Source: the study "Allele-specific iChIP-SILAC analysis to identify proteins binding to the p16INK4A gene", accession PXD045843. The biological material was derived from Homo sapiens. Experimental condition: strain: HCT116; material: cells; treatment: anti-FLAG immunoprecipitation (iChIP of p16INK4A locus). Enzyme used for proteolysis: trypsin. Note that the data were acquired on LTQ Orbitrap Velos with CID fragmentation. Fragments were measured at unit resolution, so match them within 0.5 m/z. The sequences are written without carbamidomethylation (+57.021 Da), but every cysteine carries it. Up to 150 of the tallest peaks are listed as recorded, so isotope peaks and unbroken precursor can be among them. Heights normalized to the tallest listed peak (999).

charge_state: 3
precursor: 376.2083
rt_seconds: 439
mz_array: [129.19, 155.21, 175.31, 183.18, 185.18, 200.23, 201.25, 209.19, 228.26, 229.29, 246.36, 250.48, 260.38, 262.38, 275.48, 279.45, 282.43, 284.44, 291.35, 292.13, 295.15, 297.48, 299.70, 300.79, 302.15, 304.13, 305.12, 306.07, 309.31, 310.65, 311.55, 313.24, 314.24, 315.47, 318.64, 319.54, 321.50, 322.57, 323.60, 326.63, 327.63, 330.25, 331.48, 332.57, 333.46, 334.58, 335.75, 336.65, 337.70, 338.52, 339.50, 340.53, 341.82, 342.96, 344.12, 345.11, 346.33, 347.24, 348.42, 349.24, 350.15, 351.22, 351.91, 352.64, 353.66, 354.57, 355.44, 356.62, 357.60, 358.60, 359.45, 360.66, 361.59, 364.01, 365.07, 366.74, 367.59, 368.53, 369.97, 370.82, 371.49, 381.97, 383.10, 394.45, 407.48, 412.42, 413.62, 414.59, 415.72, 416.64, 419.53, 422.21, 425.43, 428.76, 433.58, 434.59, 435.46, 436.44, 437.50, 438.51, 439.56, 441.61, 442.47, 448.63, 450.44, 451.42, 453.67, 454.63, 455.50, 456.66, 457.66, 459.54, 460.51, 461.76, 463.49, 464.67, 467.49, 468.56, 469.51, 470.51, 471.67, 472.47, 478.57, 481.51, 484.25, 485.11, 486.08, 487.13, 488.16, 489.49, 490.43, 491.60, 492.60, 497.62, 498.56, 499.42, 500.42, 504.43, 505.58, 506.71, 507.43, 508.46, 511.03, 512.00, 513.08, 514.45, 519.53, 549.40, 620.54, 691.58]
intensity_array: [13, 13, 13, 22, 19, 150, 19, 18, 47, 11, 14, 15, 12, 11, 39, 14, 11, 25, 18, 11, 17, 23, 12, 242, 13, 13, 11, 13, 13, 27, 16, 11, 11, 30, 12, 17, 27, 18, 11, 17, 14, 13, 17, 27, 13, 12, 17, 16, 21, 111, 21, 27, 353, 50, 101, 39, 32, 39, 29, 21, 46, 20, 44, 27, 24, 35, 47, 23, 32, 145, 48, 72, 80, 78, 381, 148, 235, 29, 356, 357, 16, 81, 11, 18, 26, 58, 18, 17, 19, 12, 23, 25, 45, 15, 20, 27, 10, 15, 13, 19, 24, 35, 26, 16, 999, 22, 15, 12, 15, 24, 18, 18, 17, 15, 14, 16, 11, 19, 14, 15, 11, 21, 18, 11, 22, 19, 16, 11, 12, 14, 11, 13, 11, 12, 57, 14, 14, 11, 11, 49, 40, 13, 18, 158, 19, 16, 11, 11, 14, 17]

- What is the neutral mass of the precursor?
  1125.603 Da [(m/z − 1.00728) × 3].

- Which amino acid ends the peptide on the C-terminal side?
  Arginine (R).

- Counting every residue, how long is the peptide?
  10 residues in total.

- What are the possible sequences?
    NIHAAAHQVR(+10.01) (99%)

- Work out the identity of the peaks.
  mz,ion
200.23,a2
228.26,b2
284.44,y2
300.79,y8^3
338.52,y9^3
358.60,b7^2
365.07,b3
381.97,y7^2
412.42,y3
413.62,y3 iso1
450.44,y8^2
507.43,b5
508.46,b5 iso1

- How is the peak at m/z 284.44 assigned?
  You are looking at y2 at m/z 284.44, which corresponds to the last 2 residues (VR), charge 1+.

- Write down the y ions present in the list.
  y2, y3, y7, y8 and y9.

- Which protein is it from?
  U3 small nucleolar RNA-associated protein 14 homolog A (UTP14A, Q9BVJ6), residues 674 to 683.

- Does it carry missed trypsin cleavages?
  There are none.